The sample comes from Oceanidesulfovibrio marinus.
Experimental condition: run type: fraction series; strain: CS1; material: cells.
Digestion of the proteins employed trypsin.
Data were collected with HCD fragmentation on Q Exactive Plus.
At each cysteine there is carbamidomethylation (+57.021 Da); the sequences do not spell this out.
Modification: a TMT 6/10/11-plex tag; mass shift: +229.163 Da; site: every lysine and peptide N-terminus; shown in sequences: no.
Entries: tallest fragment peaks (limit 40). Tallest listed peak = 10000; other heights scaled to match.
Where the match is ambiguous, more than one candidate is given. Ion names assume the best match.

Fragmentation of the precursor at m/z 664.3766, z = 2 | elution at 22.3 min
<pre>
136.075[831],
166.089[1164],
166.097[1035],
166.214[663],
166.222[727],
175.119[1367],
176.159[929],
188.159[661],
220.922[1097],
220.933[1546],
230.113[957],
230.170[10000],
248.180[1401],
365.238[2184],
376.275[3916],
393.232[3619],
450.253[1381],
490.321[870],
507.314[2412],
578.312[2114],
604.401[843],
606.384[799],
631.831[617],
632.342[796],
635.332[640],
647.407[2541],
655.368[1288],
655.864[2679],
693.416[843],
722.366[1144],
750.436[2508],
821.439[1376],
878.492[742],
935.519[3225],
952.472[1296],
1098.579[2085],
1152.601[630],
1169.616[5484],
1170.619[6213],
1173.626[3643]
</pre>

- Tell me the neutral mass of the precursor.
  Mass (neutral) 1326.739 Da, computed as (m/z − 1.00728) × 2.

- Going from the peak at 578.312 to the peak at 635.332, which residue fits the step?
  It works out to 57.020, which fits glycine (G) (residue mass 57.021).

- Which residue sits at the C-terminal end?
  Lysine, symbol K.

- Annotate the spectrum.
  {"136.075": "imm. Y", "230.170": "whole tag", "365.238": "a1+", "376.275": "y1+", "393.232": "b1+", "450.253": "b2+", "507.314": "y2+", "578.312": "b3+", "606.384": "y3+", "635.332": "b4+", "655.368": "precursor-H2O++", "655.864": "precursor-NH3++", "693.416": "y4+", "722.366": "b5+", "750.436": "y5+", "821.439": "b6+", "878.492": "y6+", "935.519": "y7+", "952.472": "b7+"}

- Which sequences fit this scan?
  YGQGSVMK
Confidence: near certain, 99%

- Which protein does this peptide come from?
  Protein RecA (recA, A0ABX6NL52), residues 27 to 34.